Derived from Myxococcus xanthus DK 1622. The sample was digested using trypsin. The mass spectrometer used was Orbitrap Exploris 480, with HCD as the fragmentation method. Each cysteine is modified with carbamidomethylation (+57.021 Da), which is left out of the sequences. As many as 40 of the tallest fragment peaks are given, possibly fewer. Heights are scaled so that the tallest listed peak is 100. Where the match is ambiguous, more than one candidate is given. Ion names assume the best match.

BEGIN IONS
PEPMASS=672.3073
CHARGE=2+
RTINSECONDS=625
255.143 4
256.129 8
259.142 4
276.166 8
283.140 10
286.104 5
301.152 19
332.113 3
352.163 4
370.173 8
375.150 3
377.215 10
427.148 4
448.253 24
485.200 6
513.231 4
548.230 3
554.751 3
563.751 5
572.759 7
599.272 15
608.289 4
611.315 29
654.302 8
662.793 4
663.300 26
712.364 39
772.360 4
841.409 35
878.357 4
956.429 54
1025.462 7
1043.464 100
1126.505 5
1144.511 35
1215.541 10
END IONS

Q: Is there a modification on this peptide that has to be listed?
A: None.

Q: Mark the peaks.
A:
m/z 276.166: y2
m/z 377.215: y3
m/z 448.253: y4
m/z 611.315: y5
m/z 712.364: y6
m/z 841.409: y7
m/z 956.429: y8
m/z 1043.464: y9
m/z 1144.511: y10
m/z 572.759: y10^2
m/z 1215.541: y11
m/z 301.152: b4
m/z 259.142: y2-NH3
m/z 1025.462: y9-H2O
m/z 513.231: y9-H2O^2
m/z 1126.505: y10-H2O
m/z 563.751: y10-H2O^2
m/z 599.272: y11-H2O^2
m/z 283.140: b4-H2O
m/z 370.173: b5-H2O
m/z 485.200: b6-H2O
m/z 878.357: b9-H2O
m/z 663.300: precursor-H2O^2
m/z 375.150: internal ATSD

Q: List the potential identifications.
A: GAATSDETYATTR
Confidence in the match: confident, 99%
Next best: -